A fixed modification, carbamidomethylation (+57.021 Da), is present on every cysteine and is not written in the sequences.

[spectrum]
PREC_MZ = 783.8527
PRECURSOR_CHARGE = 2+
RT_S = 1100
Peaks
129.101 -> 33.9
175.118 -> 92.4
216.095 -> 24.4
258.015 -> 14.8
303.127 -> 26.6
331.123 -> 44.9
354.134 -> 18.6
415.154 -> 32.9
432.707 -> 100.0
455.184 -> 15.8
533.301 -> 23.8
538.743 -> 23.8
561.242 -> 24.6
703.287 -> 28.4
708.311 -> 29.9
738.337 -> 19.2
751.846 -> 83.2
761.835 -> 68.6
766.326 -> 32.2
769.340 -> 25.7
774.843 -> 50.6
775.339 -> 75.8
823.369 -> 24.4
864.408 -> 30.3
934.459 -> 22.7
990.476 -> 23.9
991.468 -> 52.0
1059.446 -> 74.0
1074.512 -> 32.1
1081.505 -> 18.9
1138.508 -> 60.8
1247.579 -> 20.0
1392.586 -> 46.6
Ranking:
1. SAGSSTPDRFPCER (99%)
Modifications: only the fixed ones | Error: +1.0 ppm | Species: Caenorhabditis elegans | Measured neutral mass: 1565.691 Da
Peak assignments:
175.118 → y1
216.095 → b3
303.127 → b4
538.743 → y8++
561.242 → y4
703.287 → b8
708.311 → y5
774.843 → precursor-H2O++
775.339 → precursor-NH3++
864.408 → y6
1059.446 → y8-NH3
1392.586 → b13

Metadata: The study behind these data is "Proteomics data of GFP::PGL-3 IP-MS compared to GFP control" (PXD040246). Derived from Caenorhabditis elegans. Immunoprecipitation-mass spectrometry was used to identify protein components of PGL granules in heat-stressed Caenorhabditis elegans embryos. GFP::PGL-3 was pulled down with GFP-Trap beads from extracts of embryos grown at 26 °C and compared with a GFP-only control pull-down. Conditions of this sample: material: embryos; treatment: heat stress (26 °C); extract: GFP-Trap immunoprecipitation. Proteolytic enzyme: trypsin. How were the spectra acquired? On Orbitrap Exploris 480, using HCD.